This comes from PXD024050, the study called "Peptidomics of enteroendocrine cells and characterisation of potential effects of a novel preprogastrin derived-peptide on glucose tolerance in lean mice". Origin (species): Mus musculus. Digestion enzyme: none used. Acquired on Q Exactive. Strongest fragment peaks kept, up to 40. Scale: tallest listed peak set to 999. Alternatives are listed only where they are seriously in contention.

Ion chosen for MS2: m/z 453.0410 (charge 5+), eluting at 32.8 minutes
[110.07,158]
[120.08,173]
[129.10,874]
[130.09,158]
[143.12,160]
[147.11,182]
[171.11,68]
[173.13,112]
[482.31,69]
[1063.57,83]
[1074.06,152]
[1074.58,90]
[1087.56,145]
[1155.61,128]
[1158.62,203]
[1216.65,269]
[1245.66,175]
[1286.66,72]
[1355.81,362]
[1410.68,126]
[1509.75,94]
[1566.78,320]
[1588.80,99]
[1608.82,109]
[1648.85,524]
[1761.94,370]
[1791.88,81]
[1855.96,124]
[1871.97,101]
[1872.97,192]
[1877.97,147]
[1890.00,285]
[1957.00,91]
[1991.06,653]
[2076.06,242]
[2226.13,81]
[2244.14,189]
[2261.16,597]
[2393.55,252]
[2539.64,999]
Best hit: GKGEQIAREHGIRFFETSAK, very likely
Mods: none
Formula: C99H157N31O30
Calculated mass: 2260.1713 Da
Error: -1.2 ppm
Explained intensity: 39%
Protein: Ras-related protein Rab-10 (Rab10, P61027)
Residues: 135-154
Observed mass: 2260.169 Da
Fragment ions:
110.07	imm H
120.08	imm F
129.10	y1-H2O
130.09	y1-NH3
147.11	y1
1155.61	y10
1648.85	y14
1761.94	y15
1855.96	b16
1871.97	y16-H2O
1872.97	y16-NH3
1890.00	y16
1957.00	b17
2076.06	y18